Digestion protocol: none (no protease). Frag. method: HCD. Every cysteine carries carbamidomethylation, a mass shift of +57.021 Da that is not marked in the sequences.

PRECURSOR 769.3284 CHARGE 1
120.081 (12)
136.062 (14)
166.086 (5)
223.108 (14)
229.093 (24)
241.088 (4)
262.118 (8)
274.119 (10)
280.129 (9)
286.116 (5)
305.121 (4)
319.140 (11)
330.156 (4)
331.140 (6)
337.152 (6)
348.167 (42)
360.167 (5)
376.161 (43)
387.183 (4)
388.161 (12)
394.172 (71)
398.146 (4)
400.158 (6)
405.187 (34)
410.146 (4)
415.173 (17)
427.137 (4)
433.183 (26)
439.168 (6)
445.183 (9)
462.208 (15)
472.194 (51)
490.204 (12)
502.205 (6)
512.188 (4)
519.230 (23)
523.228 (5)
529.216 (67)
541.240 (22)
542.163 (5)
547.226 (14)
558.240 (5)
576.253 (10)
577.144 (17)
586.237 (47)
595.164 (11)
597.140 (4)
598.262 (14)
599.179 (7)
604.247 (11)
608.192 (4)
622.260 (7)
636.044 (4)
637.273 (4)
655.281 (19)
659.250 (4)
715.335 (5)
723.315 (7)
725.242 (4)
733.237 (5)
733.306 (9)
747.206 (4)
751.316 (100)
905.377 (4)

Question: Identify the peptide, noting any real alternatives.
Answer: GGGGFGGGGF
Posterior probability: 95%
Runners-up: -

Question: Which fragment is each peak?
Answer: 751.32 [precursor-H2O]; 394.17 [y5]; 529.22 [b8-H2O]; 472.19 [b7-H2O]; 586.24 [b9-H2O]; 376.16 [b5]; 348.17 [a5]; 405.19 [a6]; 433.18 [b6]; 229.09 [b4]; 519.23 [a8]; 541.24 [y6]; 655.28 [y8]; 415.17 [b6-H2O]; 462.21 [a7]; 598.26 [y7]; 547.23 [b8]; 223.11 [y2]; 120.08 [Imm-F]; 490.20 [b7]; 319.14 [y4-H2O]; 604.25 [b9]; 576.25 [a9]; 280.13 [y3]; 262.12 [y3-H2O]; 337.15 [y4]; 166.09 [y1]

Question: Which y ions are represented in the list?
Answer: y1, y2, y3, y4, y5, y6, y7 and y8.

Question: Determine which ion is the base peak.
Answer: m/z 751.316 is labelled precursor-H2O, which refers to the whole peptide after loss of water.